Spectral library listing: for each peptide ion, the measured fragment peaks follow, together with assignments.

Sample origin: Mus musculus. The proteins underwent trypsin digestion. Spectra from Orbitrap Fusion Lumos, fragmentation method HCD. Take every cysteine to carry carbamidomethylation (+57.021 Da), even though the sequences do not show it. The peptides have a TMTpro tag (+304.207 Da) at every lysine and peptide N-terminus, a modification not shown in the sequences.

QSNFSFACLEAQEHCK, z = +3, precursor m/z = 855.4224
110.0714	37	imm(H)
120.0809	56	imm(F)
178.2591	27	?
230.1704	22	?
305.2149	20	cleaved tag
318.1813	13	?
374.7084	25	y3(2+)
388.2883	12	?
391.2124	18	?
403.1642	11	int CLE
417.2103	12	?
425.7226	26	?
433.2736	39	b1
434.7278	14	?
451.3205	52	y1
499.2581	24	?
520.3065	15	b2
538.7786	13	y6(2+)
543.7814	18	?
559.3129	38	?
611.3515	100	y2
634.3491	46	b3
748.4106	62	y3
753.4225	16	a4
781.4178	37	b4
850.4393	38	b5-H2O
859.4417	14	y4-H2O
868.4493	58	b5
877.4525	28	y4
987.5219	15	a6
988.4930	12	y5-NH3
1005.5092	12	y5
1015.5184	27	b6
1020.5684	11	?
1076.5518	24	y6
1086.5551	44	b7
1117.6195	42	?
1155.5760	19	?
1205.5813	22	y7
1246.5883	22	b8
Match probability: 0.99

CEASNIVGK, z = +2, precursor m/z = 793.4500
149.0998	13	?
149.1082	18	?
149.1170	16	?
149.1262	22	?
149.1349	47	?
149.1440	86	?
149.1547	81	?
149.1641	50	?
149.1725	23	?
149.1903	14	?
149.1989	12	?
178.2626	100	?
230.1705	50	?
232.1769	20	?
305.2142	34	cleaved tag
323.2273	17	?
437.2502	15	a1
451.3208	39	y1
453.8063	15	?
465.2464	33	b1
503.2832	13	?
508.3414	74	y2
570.1386	15	?
594.2868	46	b2
607.4120	64	y3
637.3285	13	a3
665.3276	29	b3
720.4984	22	y4
752.3593	15	b4
866.4014	90	b5
951.4893	19	a6
979.4857	71	b6
992.6082	15	y7
1078.5552	76	b7
1281.6664	15	?
1356.7266	17	?
1425.7423	27	?
1428.7699	45	?
1429.7682	63	?
1518.3197	16	?
Match probability: 0.99

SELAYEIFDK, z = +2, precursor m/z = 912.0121
178.2624	44	?
214.1188	27	?
230.1706	49	?
232.1770	11	?
293.1139	10	int YE
305.2145	33	cleaved tag
313.1874	32	?
388.2891	13	?
392.2467	25	b1
451.3205	100	y1
474.2677	17	?
493.2916	13	a2
521.2896	60	b2
566.3470	31	y2
606.3794	14	a3
634.3738	58	b3
686.3480	57	?
702.3939	11	?
705.4109	92	b4
706.3693	19	?
713.4166	52	y3
801.3748	11	?
826.5009	34	y4
840.4816	11	a5
868.4751	54	b5
903.0051	14	precursor-H2O(2+)
914.4618	14	?
955.5451	28	y5
969.5220	11	a6
997.5172	95	b6
1100.5670	10	?
1110.6023	49	b7
1118.6064	33	y6
1189.6439	21	y7
1257.6660	12	b8
1372.7003	27	b9
1593.8574	9	?
1662.8792	19	?
1667.8989	16	?
1668.8948	44	?
Match probability: 0.99